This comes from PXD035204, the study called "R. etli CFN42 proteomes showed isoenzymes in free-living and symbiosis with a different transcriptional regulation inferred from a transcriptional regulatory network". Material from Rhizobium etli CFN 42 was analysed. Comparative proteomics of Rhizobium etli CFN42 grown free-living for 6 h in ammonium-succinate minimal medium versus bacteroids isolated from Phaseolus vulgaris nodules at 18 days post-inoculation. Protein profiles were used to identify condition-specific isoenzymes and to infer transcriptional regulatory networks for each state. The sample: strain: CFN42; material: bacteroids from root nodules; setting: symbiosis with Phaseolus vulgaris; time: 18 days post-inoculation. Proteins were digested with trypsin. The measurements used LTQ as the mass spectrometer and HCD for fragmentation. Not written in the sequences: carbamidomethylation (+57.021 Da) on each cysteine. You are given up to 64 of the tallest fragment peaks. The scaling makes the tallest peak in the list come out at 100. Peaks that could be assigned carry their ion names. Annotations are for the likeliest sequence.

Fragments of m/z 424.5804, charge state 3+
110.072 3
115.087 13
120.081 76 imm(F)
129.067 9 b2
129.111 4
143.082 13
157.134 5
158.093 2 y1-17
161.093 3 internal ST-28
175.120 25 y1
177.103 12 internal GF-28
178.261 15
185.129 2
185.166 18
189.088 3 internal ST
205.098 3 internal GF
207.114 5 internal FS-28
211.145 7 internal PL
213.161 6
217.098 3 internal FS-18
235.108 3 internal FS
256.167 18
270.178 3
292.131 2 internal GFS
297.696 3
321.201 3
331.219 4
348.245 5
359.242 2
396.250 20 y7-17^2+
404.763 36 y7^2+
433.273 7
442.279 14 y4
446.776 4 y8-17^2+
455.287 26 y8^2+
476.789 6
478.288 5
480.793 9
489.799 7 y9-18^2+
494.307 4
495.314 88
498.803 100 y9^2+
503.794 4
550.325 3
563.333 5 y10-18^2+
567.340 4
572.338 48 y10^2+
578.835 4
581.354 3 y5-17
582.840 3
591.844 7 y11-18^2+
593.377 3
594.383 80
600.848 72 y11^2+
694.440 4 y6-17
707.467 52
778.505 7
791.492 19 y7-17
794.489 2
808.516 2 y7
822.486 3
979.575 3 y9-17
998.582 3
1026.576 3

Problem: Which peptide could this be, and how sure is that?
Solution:
1. AGFSTPLRPGLR, probability 99%

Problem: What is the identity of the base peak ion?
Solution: The ion observed at m/z 498.803 is y9^2+. It represents the last 9 residues (STPLRPGLR), charge 2+.

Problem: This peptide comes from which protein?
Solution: L-lactate dehydrogenase (Cytochrome) protein (lldD2, Q2K947), residues 184 to 195.

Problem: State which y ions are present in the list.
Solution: y1, y4, y7, y8, y9, y10 and y11.

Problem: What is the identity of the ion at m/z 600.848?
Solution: What appears at m/z 600.848 is y11^2+, namely the last 11 residues (GFSTPLRPGLR), charge 2+.